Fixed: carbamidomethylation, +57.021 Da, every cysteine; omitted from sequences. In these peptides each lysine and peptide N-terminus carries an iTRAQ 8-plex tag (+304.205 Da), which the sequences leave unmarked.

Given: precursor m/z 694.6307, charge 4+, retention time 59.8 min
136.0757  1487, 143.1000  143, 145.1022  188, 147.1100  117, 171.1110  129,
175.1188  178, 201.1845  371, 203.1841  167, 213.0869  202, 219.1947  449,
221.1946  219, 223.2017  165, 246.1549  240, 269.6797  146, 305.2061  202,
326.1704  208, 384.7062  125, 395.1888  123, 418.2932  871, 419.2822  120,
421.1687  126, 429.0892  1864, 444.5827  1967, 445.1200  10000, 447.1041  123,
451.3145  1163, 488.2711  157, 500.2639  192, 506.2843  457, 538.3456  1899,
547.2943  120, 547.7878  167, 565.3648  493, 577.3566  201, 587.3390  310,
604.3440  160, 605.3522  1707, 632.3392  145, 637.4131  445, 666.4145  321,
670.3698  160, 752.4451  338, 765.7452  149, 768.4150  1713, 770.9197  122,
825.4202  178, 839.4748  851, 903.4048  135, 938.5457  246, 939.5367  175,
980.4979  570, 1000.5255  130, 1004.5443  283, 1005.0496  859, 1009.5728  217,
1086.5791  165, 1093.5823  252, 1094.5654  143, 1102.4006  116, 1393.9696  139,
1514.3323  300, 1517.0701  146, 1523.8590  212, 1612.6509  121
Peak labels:
mz,ion
451.3145,y1
538.3456,y2
269.6797,y2^2
637.4131,y3
752.4451,y4
839.4748,y5
938.5457,y6
1009.5728,y7
1004.5443,y16^2
506.2843,b3
605.3522,b4
768.4150,b5
980.4979,b7
1093.5823,b8
488.2711,b3-H2O
587.3390,b4-H2O
577.3566,a4
326.1704,int. PDI
136.0757,Imm-Y
305.2061,whole tag
939.5367,y6 iso1
Rank 1: GGSVYPDICTISLVAVSDVSK
Probability: 99%
PTMs: only the fixed ones
Molecular formula: C108[13C]14H203N29[15N]2O39S
Cleavages seen: 12 of 20
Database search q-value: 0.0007
Protein: Protein arginine N-methyltransferase 3 (Prmt3, O70467)
Residues: 352-372
Precursor neutral mass: 2774.494 Da

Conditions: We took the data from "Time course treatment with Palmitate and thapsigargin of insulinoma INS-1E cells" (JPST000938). The material is from Rattus rattus. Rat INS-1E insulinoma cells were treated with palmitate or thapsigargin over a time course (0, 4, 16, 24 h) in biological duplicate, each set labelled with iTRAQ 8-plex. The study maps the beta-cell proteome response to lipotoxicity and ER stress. Recorded for this sample: material: INS-1E insulinoma cells; strain: INS-1E. Protein cleavage by trypsin. The instrument was LTQ Orbitrap Velos, and the fragmentation method was HCD.